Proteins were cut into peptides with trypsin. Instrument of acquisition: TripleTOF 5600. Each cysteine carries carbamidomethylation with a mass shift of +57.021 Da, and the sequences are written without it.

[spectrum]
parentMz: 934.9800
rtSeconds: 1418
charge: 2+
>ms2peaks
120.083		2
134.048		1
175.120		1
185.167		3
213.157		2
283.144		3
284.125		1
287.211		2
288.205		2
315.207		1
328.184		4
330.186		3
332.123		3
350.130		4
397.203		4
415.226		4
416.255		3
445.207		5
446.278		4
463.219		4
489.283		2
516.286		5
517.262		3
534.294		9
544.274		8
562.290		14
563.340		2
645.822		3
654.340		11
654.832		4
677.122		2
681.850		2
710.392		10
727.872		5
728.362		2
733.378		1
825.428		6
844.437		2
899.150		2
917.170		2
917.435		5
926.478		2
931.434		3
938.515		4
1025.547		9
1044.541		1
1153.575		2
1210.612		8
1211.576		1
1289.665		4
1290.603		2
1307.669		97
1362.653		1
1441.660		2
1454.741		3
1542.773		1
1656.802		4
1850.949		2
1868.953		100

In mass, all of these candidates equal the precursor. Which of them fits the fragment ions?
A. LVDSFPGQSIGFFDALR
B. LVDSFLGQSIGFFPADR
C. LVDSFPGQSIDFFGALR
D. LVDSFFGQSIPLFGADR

Option C. Matched ions (b and y): 18 for A, 10 for B, 21 for C and 10 for D.

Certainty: 99%
Labelled peaks:
120.083: Imm-F
175.120: y1
185.167: a2
213.157: b2
288.205: y2
328.184: b3
397.203: b4-H2O
415.226: b4
416.255: y4
463.219: internal SIDF
534.294: a5
544.274: b5-H2O
562.290: b5
563.340: y5
645.822: y12-NH3 2+
654.340: y12 2+
710.392: y6
727.872: y13 2+
825.428: y7
844.437: b8
926.478: precursor-NH3 2+
931.434: b9
938.515: y8
1025.547: y9
1044.541: b10
1210.612: y11
1289.665: y12-H2O
1307.669: y12
1454.741: y13
1656.802: y15
1868.953: precursor